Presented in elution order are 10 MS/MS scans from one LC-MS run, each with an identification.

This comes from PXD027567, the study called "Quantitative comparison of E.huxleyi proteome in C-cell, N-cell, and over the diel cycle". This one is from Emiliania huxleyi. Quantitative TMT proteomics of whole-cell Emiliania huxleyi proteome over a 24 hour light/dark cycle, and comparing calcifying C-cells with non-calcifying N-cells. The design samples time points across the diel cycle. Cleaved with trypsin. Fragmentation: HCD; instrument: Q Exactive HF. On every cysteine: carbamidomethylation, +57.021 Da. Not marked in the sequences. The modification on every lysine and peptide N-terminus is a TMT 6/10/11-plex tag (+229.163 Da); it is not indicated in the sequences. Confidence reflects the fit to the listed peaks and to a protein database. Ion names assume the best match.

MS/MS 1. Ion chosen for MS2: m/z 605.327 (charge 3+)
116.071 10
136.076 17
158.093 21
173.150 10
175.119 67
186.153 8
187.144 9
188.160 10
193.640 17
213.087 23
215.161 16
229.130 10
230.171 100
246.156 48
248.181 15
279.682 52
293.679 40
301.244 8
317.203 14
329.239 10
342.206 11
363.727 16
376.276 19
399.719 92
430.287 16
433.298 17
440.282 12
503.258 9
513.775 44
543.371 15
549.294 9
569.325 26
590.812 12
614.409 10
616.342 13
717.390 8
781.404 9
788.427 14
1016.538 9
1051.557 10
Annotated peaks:
mz,ion
230.17,intact tag
399.72,b5 2+
175.12,y1
246.16,y2
513.78,b7 2+
293.68,b3 2+
569.33,b3-NH3
213.09,int PD
158.09,y1-NH3
193.64,b1 2+
788.43,y7
616.34,y5
440.28,b2-NH3
590.81,b9-H2O 2+
342.21,b4 2+
229.13,y2-NH3
781.40,b5-NH3
1016.54,y9
503.26,y4
549.29,b8 2+
717.39,y6
Proposed peptides: {"RAEPDLDATLQEAR": 0.99}
Modifications: only the fixed ones | Formula: C73[13C]4H129N22[15N]O27 | Matched intensity: 68% | Protein match: Uncharacterized protein (EHUX00137_LOCUS45724, A0A7S3X5V1) | Residues: 84-97

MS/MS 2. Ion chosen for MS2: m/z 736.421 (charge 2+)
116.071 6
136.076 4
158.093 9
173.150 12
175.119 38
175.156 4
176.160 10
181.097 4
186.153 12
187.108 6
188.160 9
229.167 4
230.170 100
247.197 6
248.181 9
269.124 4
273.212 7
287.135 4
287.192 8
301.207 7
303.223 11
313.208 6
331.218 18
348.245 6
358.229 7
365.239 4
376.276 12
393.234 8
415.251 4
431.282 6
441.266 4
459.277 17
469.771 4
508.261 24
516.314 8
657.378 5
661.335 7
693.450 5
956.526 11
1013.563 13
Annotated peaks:
mz,ion
230.17,intact tag
175.12,y1
331.22,b1
459.28,b2
1013.56,y9
303.22,a1
956.53,b7
158.09,y1-NH3
516.31,y4
431.28,a2
657.38,b4
287.14,y2-NH3
441.27,b2-H2O
Proposed peptides: {"TQPTLGEVIER": 0.99}
Modifications: only the fixed ones | Formula: C61[13C]4H111N16[15N]O21 | Matched intensity: 55% | Protein match: Putative 3-hydroxyacyl-CoA dehydrogenase (EMIHUDRAFT_440242, R1FG06) | Residues: 71-81

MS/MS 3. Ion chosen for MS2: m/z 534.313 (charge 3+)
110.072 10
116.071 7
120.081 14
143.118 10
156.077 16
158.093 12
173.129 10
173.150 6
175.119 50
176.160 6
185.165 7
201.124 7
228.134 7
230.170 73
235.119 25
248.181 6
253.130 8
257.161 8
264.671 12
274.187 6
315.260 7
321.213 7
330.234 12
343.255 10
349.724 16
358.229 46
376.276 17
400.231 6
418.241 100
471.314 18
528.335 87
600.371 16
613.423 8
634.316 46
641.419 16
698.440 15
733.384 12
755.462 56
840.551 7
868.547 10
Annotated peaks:
mz,ion
418.24,y4
528.34,b3
230.17,intact tag
755.46,b6
175.12,y1
358.23,b1
634.32,y6
471.31,b2
641.42,b4
698.44,b5
330.23,a1
158.09,y1-NH3
733.38,y7
868.55,b7
173.13,int VT-CO
257.16,y2-NH3
613.42,a4
228.13,int GLG
840.55,a7
201.12,int VT
274.19,y2
400.23,y4-H2O
Proposed peptides: {"QLGLGGLVTDGSVR": 0.99}
Modifications: only the fixed ones | Formula: C66[13C]4H122N19[15N]O22 | Matched intensity: 75%

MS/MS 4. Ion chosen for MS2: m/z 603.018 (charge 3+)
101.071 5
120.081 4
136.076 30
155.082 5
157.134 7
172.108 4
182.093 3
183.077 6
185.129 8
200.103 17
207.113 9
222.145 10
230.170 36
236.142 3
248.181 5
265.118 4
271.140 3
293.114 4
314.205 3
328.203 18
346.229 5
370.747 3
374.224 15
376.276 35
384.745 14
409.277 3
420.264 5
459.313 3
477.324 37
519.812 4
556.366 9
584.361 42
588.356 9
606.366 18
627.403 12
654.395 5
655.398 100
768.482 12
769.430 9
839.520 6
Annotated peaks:
mz,ion
655.40,b5
584.36,b4
477.32,y2
230.17,intact tag
376.28,y1
136.08,Imm-Y
606.37,y3
200.10,int AQ
374.22,b2
768.48,b6
627.40,a5
556.37,a4
769.43,y4
588.36,y3-H2O
185.13,int LA
157.13,int LA-CO
839.52,b7
346.23,a2
101.07,Imm-Q
265.12,int YE-CO
172.11,int AQ-CO
293.11,int YE
459.31,y2-H2O
271.14,int AQA
Proposed peptides: {"GSPLALAQAYETK": 0.99}
Modifications: only the fixed ones | Formula: C76[13C]8H137N17[15N]2O24 | Matched intensity: 81% | Protein match: hydroxymethylbilane synthase (EMIHUDRAFT_423968, R1D641) | Residues: 45-57

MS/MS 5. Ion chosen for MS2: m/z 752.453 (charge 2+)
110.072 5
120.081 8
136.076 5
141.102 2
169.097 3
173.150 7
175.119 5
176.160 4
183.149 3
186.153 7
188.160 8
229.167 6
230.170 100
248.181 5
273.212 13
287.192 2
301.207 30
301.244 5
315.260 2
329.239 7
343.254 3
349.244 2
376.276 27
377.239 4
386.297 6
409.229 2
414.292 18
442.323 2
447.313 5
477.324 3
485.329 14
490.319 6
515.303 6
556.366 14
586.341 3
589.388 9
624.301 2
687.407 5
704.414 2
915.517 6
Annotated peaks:
mz,ion
230.17,intact tag
301.21,b1
376.28,y1
414.29,b2
556.37,b4
485.33,b3
273.21,a1
589.39,y3
915.52,b7
386.30,a2
490.32,y2
687.41,b5
704.41,y4
Proposed peptides: {"AIAAMLDVNK": 0.99}
Modifications: only the fixed ones | Formula: C61[13C]8H120N14[15N]2O18S | Matched intensity: 68% | Protein match: Uncharacterized protein (EHUX00137_LOCUS42486, R1C5H6) | Residues: 174-183

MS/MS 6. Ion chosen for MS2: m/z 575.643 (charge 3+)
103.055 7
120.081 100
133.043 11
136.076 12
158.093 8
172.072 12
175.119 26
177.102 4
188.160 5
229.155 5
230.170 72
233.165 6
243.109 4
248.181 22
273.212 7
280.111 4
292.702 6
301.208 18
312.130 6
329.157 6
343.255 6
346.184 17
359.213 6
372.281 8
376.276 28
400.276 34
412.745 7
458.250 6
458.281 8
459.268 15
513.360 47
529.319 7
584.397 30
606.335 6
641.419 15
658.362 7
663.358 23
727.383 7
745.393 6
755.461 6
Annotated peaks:
mz,ion
120.08,Imm-F
230.17,intact tag
513.36,b3
400.28,b2
584.40,b4
175.12,y1
663.36,y6
301.21,b1
346.18,y3
641.42,b5
459.27,y4
172.07,int GN
133.04,Imm-C(cam)
158.09,y1-NH3
372.28,a2
273.21,a1
755.46,b6
606.34,y5
329.16,y3-NH3
243.11,int AGN
Proposed peptides: {"AVLAGNCFGFIGNR": 0.99}
Modifications: only the fixed ones | Formula: C74[13C]4H122N21[15N]O20S | Matched intensity: 74% | Protein match: Putative 3-hydroxyacyl-CoA dehydrogenase (EMIHUDRAFT_440242, R1FG06) | Residues: 472-485

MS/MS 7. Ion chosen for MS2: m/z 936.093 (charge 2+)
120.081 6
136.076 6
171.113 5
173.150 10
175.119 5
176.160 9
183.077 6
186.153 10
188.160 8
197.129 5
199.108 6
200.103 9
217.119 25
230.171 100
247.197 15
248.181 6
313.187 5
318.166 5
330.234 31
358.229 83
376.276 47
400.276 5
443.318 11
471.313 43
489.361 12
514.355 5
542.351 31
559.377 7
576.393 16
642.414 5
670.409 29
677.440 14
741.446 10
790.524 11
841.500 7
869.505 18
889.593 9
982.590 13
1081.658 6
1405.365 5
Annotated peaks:
mz,ion
230.17,intact tag
358.23,b1
376.28,y1
471.31,b2
542.35,b3
330.23,a1
670.41,b4
869.51,b6
576.39,y3
677.44,y4
982.59,b7
489.36,y2
790.52,y5
443.32,a2
741.45,b5
200.10,int AQ
889.59,y6
1081.66,b8
642.41,a4
514.36,a3
313.19,int LAQ
Proposed peptides: {"QLAQAQLVITSLK": 0.99}
Modifications: only the fixed ones | Formula: C79[13C]8H153N19[15N]2O23 | Matched intensity: 77% | Protein match: ATP synthase subunit b, chloroplastic (atpF, Q4G399) | Residues: 85-97

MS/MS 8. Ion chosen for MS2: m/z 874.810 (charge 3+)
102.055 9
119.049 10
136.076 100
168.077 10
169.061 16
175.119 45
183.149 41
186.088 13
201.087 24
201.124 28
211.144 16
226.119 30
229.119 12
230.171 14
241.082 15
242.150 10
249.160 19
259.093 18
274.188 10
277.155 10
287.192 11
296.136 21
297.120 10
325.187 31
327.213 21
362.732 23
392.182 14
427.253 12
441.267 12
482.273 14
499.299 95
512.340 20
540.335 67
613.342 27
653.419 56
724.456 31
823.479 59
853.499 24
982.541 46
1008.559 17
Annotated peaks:
mz,ion
136.08,Imm-Y
499.30,y4
540.34,b4
823.48,y7
653.42,b5
982.54,b8
175.12,y1
183.15,int PI-CO
325.19,int PIN
724.46,b6
226.12,int QP
201.12,int LD-CO
613.34,y5
201.09,int AE
853.50,b7
512.34,a4
249.16,int YL-CO
259.09,int EE
1008.56,y9
211.14,int PI
241.08,int EE-H2O
482.27,y4-NH3
392.18,int YLD
230.17,intact tag
186.09,int QG
441.27,b3
229.12,int LD
287.19,b1
242.15,int IQ
277.16,int YL
274.19,y2
102.06,Imm-E
Proposed peptides: {"GPGVLAEEYLDIQGQPINPQVR": 0.99}
Modifications: only the fixed ones | Formula: C114[13C]4H189N30[15N]O36 | Matched intensity: 88% | Protein match: Vacuolar proton pump subunit B (ATPVB, R1ESF0) | Residues: 116-137

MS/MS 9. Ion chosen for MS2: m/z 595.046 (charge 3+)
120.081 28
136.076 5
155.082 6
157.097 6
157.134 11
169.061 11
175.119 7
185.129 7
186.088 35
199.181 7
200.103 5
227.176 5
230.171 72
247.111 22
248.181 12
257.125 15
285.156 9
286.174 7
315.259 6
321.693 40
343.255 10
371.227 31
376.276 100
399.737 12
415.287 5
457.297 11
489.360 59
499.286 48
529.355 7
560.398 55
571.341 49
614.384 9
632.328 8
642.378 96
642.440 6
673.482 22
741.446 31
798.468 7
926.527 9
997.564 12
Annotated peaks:
mz,ion
376.28,y1
642.38,b4
230.17,intact tag
489.36,y2
560.40,y3
571.34,b3
186.09,int NA
741.45,b5
673.48,y4
257.13,int GQA
997.56,b8
457.30,b2
157.13,int AL-CO
343.26,b1
285.16,int NAV
614.38,a4
926.53,b7
798.47,b6
199.18,int LL-CO
185.13,int AL
157.10,int VG
315.26,a1
200.10,int QA
227.18,int LL
Proposed peptides: {"INNAVGQALLAIK": 0.99}
Modifications: only the fixed ones | Formula: C75[13C]8H145N19[15N]2O21 | Matched intensity: 72% | Protein match: Tryptophan synthase (EMIHUDRAFT_427526, R1C2B5) | Residues: 395-407

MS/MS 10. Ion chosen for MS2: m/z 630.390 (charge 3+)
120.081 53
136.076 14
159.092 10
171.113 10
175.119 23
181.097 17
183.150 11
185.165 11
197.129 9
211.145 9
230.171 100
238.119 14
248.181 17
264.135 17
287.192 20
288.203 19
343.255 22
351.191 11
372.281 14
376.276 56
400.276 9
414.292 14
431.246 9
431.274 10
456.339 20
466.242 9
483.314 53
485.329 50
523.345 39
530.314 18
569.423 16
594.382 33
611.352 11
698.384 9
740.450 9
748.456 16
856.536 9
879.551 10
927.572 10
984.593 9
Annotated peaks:
mz,ion
230.17,intact tag
376.28,y1
120.08,Imm-F
523.35,y2
594.38,y3
343.26,b1
456.34,b2
569.42,b3
927.57,b7
984.59,b8
856.54,b6
Proposed peptides: {"LLLETGAGPTLAFK": 0.99}
Modifications: only the fixed ones | Formula: C83[13C]8H151N17[15N]2O23 | Matched intensity: 45%
Another precursor seems to contribute: LAAPPSLVLVSPPELR (3+), giving y1 175.12, y2 288.20, b2 414.29, b3 485.33, y5 611.35, y6 698.38, b7 879.55